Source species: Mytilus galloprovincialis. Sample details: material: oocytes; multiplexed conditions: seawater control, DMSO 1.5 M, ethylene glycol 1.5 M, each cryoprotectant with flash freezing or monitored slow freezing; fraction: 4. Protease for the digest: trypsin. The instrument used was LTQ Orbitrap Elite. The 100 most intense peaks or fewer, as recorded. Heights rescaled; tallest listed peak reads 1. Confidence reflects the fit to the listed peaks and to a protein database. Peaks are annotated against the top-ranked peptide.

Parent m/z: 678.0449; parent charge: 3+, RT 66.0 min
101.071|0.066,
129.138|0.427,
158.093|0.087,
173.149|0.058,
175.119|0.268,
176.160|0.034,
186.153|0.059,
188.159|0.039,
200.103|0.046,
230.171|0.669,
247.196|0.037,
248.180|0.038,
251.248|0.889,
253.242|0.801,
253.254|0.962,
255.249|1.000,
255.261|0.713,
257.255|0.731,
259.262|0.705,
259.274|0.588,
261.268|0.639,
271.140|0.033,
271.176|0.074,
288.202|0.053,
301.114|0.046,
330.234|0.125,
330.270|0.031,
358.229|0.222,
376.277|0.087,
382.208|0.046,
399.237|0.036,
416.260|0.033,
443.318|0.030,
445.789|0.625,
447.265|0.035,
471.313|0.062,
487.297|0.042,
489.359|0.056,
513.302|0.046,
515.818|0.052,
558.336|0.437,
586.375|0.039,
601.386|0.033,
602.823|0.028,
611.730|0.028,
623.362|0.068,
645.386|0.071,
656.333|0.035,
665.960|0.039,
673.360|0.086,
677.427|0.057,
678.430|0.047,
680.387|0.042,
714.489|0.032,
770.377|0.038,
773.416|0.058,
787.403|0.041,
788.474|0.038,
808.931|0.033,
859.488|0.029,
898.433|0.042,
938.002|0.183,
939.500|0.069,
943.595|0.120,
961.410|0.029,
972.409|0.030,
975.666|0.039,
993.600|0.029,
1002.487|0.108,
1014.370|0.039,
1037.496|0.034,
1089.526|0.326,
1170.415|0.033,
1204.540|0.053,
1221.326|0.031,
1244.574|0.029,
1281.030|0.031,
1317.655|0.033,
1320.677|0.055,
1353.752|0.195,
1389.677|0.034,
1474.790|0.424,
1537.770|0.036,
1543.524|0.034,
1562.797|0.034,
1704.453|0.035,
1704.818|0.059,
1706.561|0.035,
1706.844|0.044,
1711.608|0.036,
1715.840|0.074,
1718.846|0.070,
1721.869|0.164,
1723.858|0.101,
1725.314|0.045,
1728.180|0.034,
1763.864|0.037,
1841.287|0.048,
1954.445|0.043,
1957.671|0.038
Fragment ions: y1 +R = 175.119, y2 +I = 288.202, y3 +Q = 416.260, y4 +A = 487.297, y5 +A = 558.336, y6 +D = 673.360, y7 +N = 787.403, y9 +SQ = 1002.487, y10 +S = 1089.526, y11 +D = 1204.540, b1 +[TMT6plex]-Q = 358.229, b2 +I = 471.313, b4 +K[TMT6plex]D = 943.595, b5^2+ +S = 515.818, b7^2+ +SQ = 623.362, b8^2+ +N = 680.387, b9 +D = 1474.790, b10^2+ +A = 773.416, b11^2+ +A = 808.931, y1-NH3 = 158.093, y2-NH3 = 271.176, y3-NH3 = 399.237, y6-NH3 = 656.333, y7-NH3 = 770.377, y8-NH3 = 898.433, a1 = 330.234, a2 = 443.318, int(AAQ) = 271.140, int(NDA) = 301.114, int(IK[TMT6plex]D) = 586.375, imm. Q = 101.071, intact tag = 230.171, reporter = 129.138
Proposed peptide: [TMT6plex]-QIK[TMT6plex]DSSQNDAAQIR
Match confidence: high
Molecular formula: C79[13C]8H148N24[15N]2O29
Calculated mass: 2031.1115 Da
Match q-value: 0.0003
From protein: Protocadherin Fat 4 (MGAL_10B068602, A0A8B6FW24)
Location: 414-427
Organism: Mytilus galloprovincialis
Residues whose order the peaks leave open: S6-Q7